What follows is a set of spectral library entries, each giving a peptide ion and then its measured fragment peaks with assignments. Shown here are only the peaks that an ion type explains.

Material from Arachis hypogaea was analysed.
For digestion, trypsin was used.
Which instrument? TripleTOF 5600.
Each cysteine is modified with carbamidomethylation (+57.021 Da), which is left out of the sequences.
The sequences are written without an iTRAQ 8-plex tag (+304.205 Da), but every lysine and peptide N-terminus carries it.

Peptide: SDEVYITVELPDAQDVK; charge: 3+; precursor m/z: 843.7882
> 136.075 87 imm. Y
> 284.125 31 int PDA
> 451.315 100 y1+
> 507.275 35 b2+
> 550.388 24 y2+
> 636.312 69 b3+
> 864.497 20 y5+
> 898.439 65 b5+
> 1011.527 34 b6+
> 1076.590 41 y7+
> 1094.568 32 b7-H2O+
> 1112.564 27 b7+
Est. probability: 99%